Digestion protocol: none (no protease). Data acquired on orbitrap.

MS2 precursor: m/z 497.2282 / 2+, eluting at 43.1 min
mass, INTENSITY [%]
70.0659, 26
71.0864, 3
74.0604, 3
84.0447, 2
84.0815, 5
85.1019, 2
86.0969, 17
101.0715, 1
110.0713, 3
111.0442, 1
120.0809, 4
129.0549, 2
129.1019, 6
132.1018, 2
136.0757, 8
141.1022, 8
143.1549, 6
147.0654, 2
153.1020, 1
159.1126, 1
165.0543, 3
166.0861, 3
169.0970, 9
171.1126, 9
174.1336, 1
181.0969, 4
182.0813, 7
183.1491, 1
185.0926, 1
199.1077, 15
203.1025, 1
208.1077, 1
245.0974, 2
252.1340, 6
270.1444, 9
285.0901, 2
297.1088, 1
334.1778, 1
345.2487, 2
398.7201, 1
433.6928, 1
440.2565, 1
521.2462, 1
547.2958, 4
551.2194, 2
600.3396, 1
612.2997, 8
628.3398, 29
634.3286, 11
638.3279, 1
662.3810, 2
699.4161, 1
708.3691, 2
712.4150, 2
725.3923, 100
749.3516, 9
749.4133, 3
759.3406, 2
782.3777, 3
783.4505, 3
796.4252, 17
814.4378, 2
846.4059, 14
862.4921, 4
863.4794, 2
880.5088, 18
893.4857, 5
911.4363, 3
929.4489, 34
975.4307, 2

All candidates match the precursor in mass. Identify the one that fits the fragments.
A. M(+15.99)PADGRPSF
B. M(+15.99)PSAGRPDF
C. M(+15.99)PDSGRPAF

Best fit: C
The counts of b and y ions that match are 4 for A, 4 for B and 7 for C.

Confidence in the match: 0.99
Ions assigned: y1 at 166.0861, y3 at 334.1778, y5 at 547.2958, y6 at 634.3286, y7 at 749.3516, y8 at 846.4059, b2 at 245.0974, b2-CH4SO at 181.0969, P immonium at 70.0659, F immonium at 120.0809